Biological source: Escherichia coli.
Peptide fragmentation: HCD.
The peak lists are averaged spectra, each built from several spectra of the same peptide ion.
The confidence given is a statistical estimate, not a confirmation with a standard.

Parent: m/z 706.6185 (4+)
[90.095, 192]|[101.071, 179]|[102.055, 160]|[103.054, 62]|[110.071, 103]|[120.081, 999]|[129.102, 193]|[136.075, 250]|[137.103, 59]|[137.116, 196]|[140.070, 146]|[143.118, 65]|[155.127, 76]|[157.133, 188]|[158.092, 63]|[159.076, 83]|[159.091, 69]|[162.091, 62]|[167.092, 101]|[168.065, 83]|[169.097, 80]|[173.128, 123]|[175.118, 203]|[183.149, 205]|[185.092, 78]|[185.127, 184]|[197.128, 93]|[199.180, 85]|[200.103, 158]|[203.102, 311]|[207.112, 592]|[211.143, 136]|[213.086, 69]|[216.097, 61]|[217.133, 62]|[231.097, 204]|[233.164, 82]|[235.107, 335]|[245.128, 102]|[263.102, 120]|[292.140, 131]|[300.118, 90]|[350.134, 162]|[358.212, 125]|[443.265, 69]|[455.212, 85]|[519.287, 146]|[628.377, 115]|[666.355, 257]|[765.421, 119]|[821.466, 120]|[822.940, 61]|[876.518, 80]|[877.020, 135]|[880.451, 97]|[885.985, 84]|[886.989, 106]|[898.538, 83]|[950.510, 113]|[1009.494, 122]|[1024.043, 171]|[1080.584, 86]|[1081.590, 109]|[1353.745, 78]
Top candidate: TESFAQLFEESLKEIETRPGSIVRG
Match confidence: good
Mods: none
Chemical formula: C124H199N33O42
Bonds covered: 6 of 24
Order not fixed by the main ion series: T1-E2, S3-Q6, S11-G25
Peak identities: 101.071 (Imm-Q) | 102.055 (Imm-E) | 120.081 (Imm-F) | 203.102 (a2) | 213.086 (b2-H2O) | 231.097 (b2) | 300.118 (b3-H2O) | 821.466 (y15 2+) | 885.985 (y16 2+) | 950.510 (y17 2+) | 1024.043 (y18 2+) | 1080.584 (y19 2+)